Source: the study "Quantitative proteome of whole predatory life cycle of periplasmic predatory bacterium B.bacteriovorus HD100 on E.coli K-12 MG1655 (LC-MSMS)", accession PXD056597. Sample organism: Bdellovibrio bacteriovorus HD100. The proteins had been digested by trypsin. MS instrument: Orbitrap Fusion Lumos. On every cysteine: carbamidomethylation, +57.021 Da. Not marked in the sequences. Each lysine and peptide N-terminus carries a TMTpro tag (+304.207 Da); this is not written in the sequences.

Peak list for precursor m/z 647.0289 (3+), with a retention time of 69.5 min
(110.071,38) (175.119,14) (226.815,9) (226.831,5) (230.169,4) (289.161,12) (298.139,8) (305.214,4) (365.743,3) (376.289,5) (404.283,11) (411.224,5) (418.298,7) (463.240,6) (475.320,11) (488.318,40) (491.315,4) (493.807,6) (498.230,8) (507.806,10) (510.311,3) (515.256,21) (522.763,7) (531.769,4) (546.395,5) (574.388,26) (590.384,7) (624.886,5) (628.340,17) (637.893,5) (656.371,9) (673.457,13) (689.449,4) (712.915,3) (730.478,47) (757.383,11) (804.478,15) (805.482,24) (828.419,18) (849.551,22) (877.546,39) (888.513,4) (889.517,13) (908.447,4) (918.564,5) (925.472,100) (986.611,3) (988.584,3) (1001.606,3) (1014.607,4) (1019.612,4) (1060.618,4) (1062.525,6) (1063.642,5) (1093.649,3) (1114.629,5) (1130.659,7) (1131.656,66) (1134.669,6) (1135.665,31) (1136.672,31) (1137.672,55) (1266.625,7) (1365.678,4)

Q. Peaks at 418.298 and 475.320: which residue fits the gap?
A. Between the peaks lies a gap of 57.022, matching glycine (G), for which the residue mass is 57.021.

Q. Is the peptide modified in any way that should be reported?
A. None to report.

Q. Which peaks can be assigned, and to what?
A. 110.071 -> imm(H) | 175.119 -> y1 | 289.161 -> y2 | 298.139 -> int(PAE) | 305.214 -> tag ion | 411.224 -> int(PAEL) | 418.298 -> b1 | 463.240 -> y8++ | 475.320 -> b2 | 498.230 -> y4-NH3 | 507.806 -> b7++ | 515.256 -> y4 | 522.763 -> y9-H2O++ | 531.769 -> y9++ | 546.395 -> a3 | 574.388 -> b3 | 628.340 -> y5 | 656.371 -> b10++ | 673.457 -> b4 | 712.915 -> b11++ | 730.478 -> b5 | 757.383 -> y6 | 828.419 -> y7 | 849.551 -> a6 | 877.546 -> b6 | 908.447 -> y8-NH3 | 925.472 -> y8 | 986.611 -> a7 | 1014.607 -> b7 | 1062.525 -> y9 | 1093.649 -> b8-H2O | 1266.625 -> y11 | 1365.678 -> y12

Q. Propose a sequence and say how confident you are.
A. LGVVGFHPAELPENR
Match confidence: firm

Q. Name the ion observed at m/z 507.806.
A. The ion at m/z 507.806 is b7++, corresponding to the first 7 residues (LGVVGFH), charge 2+.

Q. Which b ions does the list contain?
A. b1, b2, b3, b4, b5, b6, b7, b10 and b11.

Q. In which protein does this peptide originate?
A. Putative formyltransferase (Bd1681, Q6MMF2), residues 98 to 112.

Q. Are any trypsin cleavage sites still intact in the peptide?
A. None present.